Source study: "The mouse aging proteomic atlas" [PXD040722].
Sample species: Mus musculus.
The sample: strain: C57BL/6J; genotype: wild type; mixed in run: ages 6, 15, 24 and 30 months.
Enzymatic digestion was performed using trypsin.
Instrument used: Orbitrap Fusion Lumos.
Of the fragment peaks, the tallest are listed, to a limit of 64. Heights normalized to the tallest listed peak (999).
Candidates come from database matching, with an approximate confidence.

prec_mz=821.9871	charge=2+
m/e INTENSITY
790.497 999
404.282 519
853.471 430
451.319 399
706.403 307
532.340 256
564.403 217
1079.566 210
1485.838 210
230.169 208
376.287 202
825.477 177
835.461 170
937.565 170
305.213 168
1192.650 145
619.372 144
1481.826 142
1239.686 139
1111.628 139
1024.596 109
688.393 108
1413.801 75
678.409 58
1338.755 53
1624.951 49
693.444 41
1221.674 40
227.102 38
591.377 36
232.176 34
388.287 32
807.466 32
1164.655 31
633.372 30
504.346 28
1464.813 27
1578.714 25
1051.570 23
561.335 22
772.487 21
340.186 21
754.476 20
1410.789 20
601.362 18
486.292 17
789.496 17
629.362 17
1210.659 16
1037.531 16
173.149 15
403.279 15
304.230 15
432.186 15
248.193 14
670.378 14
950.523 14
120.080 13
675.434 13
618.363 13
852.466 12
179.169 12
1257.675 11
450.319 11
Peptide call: [TMTpro]-VQSSFPEIK[TMTpro]
How sure: 0.99
Modifications: a TMTpro tag on the N-terminus and a TMTpro tag on K9; Formula: C63[13C]14H125N13[15N]4O21; Precursor mass error: +0.6 ppm; Share of listed intensity explained: 82%; Backbone bonds with an ion: 8 of 8; From protein: Microtubule-associated protein (Map4, A0A0G2JFH2); Residues: 698-706; Organism: Mus musculus; Measured neutral mass: 1641.960 Da
Fragment assignments:
  120.080 Imm-F
  227.102 internal PE
  305.213 whole tag
  340.186 internal PEI
  376.287 a1
  404.282 b1
  451.319 y1
  504.346 a2
  532.340 b2
  564.403 y2
  591.377 a3
  601.362 b3-H2O
  619.372 b3
  675.434 y3-H2O
  678.409 a4
  688.393 b4-H2O
  693.444 y3
  706.403 b4
  772.487 y4-H2O
  790.497 y4
  825.477 a5
  835.461 b5-H2O
  853.471 b5
  937.565 y5
  950.523 b6
  1024.596 y6
  1051.570 a7
  1079.566 b7
  1111.628 y7
  1164.655 a8
  1192.650 b8
  1221.674 y8-H2O
  1239.686 y8